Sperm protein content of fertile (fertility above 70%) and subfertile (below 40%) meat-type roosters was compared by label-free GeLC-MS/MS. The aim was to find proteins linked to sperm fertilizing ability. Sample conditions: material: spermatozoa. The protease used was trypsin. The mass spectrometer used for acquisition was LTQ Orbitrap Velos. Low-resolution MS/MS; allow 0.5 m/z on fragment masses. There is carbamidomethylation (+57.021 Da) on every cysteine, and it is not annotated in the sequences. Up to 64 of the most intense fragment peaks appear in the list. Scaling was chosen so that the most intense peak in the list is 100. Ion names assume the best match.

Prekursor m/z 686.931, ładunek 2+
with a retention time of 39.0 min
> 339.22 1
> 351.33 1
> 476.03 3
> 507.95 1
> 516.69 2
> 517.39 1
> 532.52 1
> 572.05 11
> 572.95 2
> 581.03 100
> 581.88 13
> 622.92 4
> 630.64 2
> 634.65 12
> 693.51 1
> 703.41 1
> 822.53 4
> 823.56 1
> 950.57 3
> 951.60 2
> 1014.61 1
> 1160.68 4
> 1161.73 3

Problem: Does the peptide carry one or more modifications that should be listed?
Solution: No modification to report.

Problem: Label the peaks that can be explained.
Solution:
| m/z | ion |
|---|---|
| 351.33 | y(3) |
| 822.53 | y(7) |
| 950.57 | y(8) |
| 476.03 | y(8) 2+ |
| 1160.68 | y(10) |
| 581.03 | y(10) 2+ |
| 572.05 | y(10)-H2O 2+ |
| 823.56 | y(7) 13C |
| 951.60 | y(8) 13C |
| 1161.73 | y(10) 13C |

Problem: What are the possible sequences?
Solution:
1. LVPLKETIKGFK (secure, 99%)